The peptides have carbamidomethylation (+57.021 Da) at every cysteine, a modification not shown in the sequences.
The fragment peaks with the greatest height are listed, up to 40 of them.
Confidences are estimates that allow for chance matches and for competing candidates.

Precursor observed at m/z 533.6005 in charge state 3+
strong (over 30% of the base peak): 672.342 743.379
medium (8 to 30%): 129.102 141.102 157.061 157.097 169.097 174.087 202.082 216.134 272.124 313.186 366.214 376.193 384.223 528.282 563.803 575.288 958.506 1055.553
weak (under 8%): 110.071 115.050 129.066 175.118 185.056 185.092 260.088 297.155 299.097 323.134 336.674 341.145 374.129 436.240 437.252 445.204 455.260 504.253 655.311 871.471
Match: NSDGVAPSKAPAQGSGR
Est. probability: 0.99
Competing matches: none close
Mods: none; Error: -0.7 ppm; Bonds covered: 12 of 16
Explained peaks: 129.102 (internal GV-CO), 141.102 (internal AP-CO), 157.097 (internal GV), 169.097 (internal AP), 174.087 (a2), 175.118 (y1), 185.056 (b2-NH3), 185.092 (internal PS), 202.082 (b2), 216.134 (internal SK), 260.088 (internal SDG), 272.124 (internal DGV), 297.155 (internal PAQ), 299.097 (b3-H2O), 313.186 (internal PSK), 336.674 (y7 2+), 374.129 (b4), 376.193 (y4), 384.223 (internal APSK), 436.240 (y9 2+), 504.253 (y5), 528.282 (y11 2+), 563.803 (y12 2+), 575.288 (y6), 655.311 (y7-NH3), 672.342 (y7), 743.379 (y8), 871.471 (y9), 958.506 (y10), 1055.553 (y11)

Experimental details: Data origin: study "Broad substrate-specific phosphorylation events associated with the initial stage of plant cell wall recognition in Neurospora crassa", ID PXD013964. Species sampled: Neurospora crassa. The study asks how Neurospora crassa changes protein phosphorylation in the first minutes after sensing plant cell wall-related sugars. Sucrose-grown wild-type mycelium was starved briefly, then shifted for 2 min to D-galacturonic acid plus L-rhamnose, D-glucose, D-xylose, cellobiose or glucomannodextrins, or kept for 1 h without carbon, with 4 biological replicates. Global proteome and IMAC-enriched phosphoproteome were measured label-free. Protein cleavage by trypsin. Mass spectrometer used: Q Exactive.